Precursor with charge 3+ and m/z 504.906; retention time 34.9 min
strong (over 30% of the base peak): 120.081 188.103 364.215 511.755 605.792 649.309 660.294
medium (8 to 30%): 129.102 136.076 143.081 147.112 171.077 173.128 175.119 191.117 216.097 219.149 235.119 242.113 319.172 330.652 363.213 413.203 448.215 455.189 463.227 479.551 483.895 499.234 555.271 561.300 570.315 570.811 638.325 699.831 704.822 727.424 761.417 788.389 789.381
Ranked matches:
1) NTSTSPHKPDEGSR, probability 0.99
Molecular formula: C60H97N21O25 | Calculated monoisotopic mass: 1511.6964 Da | Explained intensity: 60% | Bonds covered: 11 of 13 | Precursor neutral mass: 1511.696 Da | Order taken from the database: P9-D10, G12-S13
Marked peaks: 175.119 (y1 +R), 319.172 (y3 +GS), 448.215 (y4 +E), 660.294 (y6 +PD), 330.652 (y6^2), 788.389 (y7 +K), 463.227 (y8^2 +H), 511.755 (y9^2 +P), 555.271 (y10^2 +S), 605.792 (y11^2 +T), 649.309 (y12^2 +S), 699.831 (y13^2 +T), 216.097 (b2 +NT), 188.103 (a2), 499.234 (precursor-NH3^3), 235.119 (int. PH), 363.213 (int. PHK)

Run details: Recorded for this sample: run type: standard. Fragmentation used: HCD. Material: synthetic peptides.